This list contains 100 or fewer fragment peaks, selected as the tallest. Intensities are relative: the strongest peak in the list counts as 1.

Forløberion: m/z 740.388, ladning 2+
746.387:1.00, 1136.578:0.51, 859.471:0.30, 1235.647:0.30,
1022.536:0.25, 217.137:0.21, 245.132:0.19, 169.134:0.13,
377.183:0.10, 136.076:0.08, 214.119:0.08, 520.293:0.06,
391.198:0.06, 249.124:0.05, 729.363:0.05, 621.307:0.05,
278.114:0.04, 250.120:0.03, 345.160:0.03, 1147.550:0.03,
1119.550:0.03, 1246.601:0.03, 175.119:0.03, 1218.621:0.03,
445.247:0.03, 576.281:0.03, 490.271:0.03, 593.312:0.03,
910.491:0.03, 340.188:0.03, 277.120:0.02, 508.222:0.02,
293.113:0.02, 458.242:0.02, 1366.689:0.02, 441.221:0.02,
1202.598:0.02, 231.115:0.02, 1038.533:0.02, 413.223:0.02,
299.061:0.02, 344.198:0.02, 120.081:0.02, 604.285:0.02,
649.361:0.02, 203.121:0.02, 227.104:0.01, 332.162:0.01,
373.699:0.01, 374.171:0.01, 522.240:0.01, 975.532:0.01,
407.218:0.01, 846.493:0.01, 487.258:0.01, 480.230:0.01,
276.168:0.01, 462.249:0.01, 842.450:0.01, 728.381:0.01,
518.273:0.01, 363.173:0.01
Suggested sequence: LMVNYIPELMTR
Confidence in the match: firm
Modifications: none
Elemental formula: C66H110N16O18S2
Monoisotopic mass: 1478.7625 Da
Share of listed intensity explained: 85%
Residues the ladder does not order: P7-E8, L9-M10
Peak assignments:
imm(Y)	136.076
y1	175.119
internal MV-CO	203.121
internal VN	214.119
a2	217.137
internal PE	227.104
internal MV	231.115
b2	245.132
internal NY-CO	250.120
y2	276.168
internal NY	278.114
internal IPE	340.188
b3	344.198
internal MVN	345.160
y6^2	373.699
internal VNY	377.183
internal NYI	391.198
b4-NH3	441.221
b4	458.242
internal MVNY	508.222
y4	520.293
a5	593.312
b5-NH3	604.285
b5	621.307
y6-H2O	728.381
y6-NH3	729.363
y6	746.387
y7-NH3	842.450
y7	859.471
y8	1022.536
y9-NH3	1119.550
y9	1136.578
y10-NH3	1218.621
y10	1235.647
y11	1366.689

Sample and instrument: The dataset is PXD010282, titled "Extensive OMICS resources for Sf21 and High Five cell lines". The study's record names Spodoptera frugiperda and Trichoplusia ni. Sample conditions: strain: High Five; material: cells; extract: tryptic peptides, high pH reversed-phase prefractionated; method: MaxQuant Andromeda peak list, HCD FTMS. Protein digestion was performed with trypsin. Charge deconvolution was applied to those fragments whose charge was readable.